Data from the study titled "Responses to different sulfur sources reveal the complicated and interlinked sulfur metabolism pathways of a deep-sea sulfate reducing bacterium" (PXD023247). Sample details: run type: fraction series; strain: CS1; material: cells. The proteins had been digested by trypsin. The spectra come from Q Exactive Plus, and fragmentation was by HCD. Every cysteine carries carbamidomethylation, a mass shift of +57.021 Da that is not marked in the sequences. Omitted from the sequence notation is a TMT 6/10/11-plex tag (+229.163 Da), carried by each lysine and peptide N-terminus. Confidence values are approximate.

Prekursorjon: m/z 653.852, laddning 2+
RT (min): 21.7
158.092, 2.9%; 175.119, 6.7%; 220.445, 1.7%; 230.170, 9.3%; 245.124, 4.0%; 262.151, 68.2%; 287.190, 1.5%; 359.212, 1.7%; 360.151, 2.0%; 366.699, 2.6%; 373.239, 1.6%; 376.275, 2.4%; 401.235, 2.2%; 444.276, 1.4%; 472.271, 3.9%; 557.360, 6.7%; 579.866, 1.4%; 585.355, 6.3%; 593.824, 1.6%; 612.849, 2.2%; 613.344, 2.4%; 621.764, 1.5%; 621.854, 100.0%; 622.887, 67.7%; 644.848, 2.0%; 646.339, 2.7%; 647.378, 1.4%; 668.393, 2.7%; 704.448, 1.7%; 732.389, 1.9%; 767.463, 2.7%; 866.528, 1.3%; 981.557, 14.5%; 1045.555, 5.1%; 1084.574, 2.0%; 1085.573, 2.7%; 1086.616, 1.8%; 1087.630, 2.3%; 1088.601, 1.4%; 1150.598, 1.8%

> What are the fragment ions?
175.119 = y1 +R, 262.151 = y2 +S, 287.190 = b1 +G, 401.235 = b2 +N, 472.271 = b3 +A, 585.355 = b4 +I, 732.389 = b5 +M(ox), 1045.555 = b8 +VVD, 158.092 = y1-17, 245.124 = y2-17, 360.151 = y3-17, 668.393 = b5-64, 767.463 = b6-64, 866.528 = b7-64, 981.557 = b8-64, 373.239 = a2, 444.276 = a3, 557.360 = a4, 621.854 = precursor-64^2, 644.848 = precursor-18^2, 230.170 = tag ion

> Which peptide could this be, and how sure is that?
- GNAIM(ox)VVDSR (0.99)

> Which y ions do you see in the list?
y1 and y2.